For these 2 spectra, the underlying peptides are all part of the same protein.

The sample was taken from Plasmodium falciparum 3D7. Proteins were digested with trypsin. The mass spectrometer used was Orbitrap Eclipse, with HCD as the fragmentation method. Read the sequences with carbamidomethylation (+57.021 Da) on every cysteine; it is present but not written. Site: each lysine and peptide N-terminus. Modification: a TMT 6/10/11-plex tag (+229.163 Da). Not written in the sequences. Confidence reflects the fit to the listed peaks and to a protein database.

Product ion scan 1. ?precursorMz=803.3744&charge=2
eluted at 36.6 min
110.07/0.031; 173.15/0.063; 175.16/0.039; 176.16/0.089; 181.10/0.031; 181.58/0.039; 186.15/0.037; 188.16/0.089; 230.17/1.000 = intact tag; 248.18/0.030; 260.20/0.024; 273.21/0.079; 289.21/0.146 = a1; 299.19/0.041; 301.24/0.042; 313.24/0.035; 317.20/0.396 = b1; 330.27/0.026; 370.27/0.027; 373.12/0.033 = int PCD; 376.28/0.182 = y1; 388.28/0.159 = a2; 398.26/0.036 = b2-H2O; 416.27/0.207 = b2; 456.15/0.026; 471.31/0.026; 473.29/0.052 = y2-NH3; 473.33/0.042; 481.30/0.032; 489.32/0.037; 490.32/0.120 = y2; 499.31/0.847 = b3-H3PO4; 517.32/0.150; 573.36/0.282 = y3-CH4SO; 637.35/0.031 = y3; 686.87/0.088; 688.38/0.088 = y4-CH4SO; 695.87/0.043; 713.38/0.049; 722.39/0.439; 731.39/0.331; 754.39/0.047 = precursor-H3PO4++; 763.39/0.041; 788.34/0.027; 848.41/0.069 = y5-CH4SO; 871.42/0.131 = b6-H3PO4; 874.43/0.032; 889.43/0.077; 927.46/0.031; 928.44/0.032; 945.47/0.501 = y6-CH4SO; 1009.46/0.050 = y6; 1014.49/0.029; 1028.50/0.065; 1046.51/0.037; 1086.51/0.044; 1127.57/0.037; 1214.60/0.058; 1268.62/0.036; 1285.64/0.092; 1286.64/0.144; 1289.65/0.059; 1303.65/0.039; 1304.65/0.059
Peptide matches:
1. SVT[+79.9663]PCDM[+15.9949]NK: 0.99

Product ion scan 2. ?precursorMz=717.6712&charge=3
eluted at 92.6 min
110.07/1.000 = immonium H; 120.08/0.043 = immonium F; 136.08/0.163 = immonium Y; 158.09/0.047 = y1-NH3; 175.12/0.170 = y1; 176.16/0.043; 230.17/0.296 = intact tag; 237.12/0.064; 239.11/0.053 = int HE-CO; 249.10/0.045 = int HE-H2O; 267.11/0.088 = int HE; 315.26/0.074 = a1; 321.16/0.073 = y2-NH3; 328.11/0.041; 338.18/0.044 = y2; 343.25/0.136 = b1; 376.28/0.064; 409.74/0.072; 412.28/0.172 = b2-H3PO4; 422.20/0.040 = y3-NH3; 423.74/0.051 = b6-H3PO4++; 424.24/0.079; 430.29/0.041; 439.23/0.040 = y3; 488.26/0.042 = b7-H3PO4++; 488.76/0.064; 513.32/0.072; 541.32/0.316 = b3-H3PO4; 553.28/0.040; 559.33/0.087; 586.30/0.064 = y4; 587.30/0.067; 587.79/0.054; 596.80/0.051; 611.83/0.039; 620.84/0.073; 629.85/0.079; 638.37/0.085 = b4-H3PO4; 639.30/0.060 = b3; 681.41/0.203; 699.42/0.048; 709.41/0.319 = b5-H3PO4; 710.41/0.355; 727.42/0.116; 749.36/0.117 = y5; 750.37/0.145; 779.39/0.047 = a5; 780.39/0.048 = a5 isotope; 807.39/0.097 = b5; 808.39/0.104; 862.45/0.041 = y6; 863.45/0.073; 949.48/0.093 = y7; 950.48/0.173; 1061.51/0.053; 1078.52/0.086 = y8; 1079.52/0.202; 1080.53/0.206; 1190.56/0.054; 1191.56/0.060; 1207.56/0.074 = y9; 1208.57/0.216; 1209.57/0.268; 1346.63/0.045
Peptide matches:
1. LS[+79.9663]EPAHEESIYFTYR: 0.99

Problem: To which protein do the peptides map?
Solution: Glideosome-associated protein 45 (GAP45, Q8I5I8).

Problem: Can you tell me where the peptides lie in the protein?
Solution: LSEPAHEESIYFTYR (141-155), SVTPCDMNK (156-164).

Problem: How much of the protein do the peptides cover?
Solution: The sequence coverage is 24 of 204 residues, equal to 12%.